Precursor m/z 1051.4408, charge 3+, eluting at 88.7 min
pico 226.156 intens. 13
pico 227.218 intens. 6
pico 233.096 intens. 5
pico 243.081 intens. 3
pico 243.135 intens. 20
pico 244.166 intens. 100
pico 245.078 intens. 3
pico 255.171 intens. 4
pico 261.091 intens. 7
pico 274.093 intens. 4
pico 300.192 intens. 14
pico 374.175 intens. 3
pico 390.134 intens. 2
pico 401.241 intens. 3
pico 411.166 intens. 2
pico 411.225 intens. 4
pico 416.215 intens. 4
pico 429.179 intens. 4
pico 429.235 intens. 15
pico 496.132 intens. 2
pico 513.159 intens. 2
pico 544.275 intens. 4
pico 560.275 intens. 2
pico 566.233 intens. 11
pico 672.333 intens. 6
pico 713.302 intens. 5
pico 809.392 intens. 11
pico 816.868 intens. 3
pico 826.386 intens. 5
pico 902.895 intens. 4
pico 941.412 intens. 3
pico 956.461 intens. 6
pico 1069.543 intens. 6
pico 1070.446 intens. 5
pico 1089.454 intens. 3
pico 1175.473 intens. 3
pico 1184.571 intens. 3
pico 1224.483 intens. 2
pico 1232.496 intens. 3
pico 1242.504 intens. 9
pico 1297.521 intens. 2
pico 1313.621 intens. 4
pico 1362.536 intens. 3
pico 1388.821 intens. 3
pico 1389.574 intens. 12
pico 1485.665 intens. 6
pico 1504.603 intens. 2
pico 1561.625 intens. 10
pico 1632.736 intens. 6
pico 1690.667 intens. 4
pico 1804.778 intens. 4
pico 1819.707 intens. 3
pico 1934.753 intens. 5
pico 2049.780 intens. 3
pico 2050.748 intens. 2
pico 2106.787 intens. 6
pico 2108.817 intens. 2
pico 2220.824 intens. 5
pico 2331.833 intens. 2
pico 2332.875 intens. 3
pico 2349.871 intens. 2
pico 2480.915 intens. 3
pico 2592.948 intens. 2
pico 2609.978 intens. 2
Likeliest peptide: SVIEMENGDDEEGDFGDEDLFHQQGDPK
Match probability: 0.99
Runners-up: nothing close
Elemental formula: C131H190N34O55S
Monoisotopic mass: 3151.2836 Da
Precursor error: +5.4 ppm
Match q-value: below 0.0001
From protein: Lamin-B2 (lmnb2, B3DFN3)
Stretches of unproven order: S1-I3, G8-D9, D10-E12, G13-D14, G16-D17, G25-D26, P27-K28
Annotation:
226.156  y2-H2O
233.096  internal EM-CO
243.081  internal EM-H2O
243.135  internal IE
244.166  y2
245.078  internal DE
261.091  internal EM
300.192  b3
374.175  internal IEM
390.134  internal EME
401.241  a4
411.225  b4-H2O
416.215  y4
429.235  b4
544.275  y5
560.275  b5
672.333  y6
809.392  y7
816.868  y14++
902.895  y16++
956.461  y8
1069.543  y9
1089.454  y19++
1175.473  y21++
1184.571  y10
1232.496  y22++
1313.621  y11
1362.536  y24++
1485.665  y13
1632.736  y14
1804.778  y16

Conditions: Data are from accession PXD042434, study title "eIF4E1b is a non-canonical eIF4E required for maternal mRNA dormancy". This one is from Danio rerio. The protein sample was treated with trypsin for digestion. Precursor fragmentation: HCD.